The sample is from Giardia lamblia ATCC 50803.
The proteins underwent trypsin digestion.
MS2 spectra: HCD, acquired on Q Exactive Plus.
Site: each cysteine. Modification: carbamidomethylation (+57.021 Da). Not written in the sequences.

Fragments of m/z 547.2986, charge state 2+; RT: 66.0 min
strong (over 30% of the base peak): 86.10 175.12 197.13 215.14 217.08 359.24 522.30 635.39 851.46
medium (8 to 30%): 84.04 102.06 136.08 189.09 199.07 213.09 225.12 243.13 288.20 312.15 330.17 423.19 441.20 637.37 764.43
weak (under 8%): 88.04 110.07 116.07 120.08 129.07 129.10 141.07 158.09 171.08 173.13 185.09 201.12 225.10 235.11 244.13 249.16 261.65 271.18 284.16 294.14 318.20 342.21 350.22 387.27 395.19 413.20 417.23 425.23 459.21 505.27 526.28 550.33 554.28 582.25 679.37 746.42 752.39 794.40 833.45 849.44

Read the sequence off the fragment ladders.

The 2+ precursor at m/z 547.2986 corresponds to a neutral mass of 1092.583 Da.

y series, read from the C-terminus, beginning at water plus a proton (19.018):
y1 175.12: +156.10 = R
y2 288.20: +113.08 = L/I
y3 359.24: +71.04 = A
y4 522.30: +163.06 = Y
y5 635.39: +113.09 = L/I
y6 764.43: +129.04 = E
y7 851.46: +87.03 = S
Delta (MH+ - last y): 242.13 = possibly E + L/I, or K + N

b series, reading in from the N-terminus, initial value a proton (1.007):
b2 243.13: +242.12 = possibly E + L/I, or K + N
b3 330.17: +87.04 = S

Sequence with mass gaps: (242.12 Da)SELYALR. Each L may be isoleucine.

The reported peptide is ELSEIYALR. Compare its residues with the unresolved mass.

EL weighs 242.127, for the gap of 242.12.
The peptide's calculated mass is 1092.582 Da.

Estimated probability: 99%
Fragment assignments:
a2	215.14
y4	522.30
y7	851.46
y5	635.39
imm L/I	86.10
int SE	217.08
y3	359.24
y1	175.12
int SE-H2O	199.07
a1	102.06
y6	764.43
b2	243.13
b3-H2O	312.15
b4-H2O	441.20
b2-H2O	225.12
y2	288.20
imm Y	136.08
b3	330.17
int SE-CO	189.09
imm E-H2O	84.04
y6-H2O	746.42
y2-NH3	271.18
y4-NH3	505.27
y7-H2O	833.45
y7-H2O++	417.23
b5-H2O	554.28
int LS	201.12
y5++	318.20
int LS-CO	173.13
y3-NH3	342.21
int YA	235.11
y1-NH3	158.09
y4++	261.65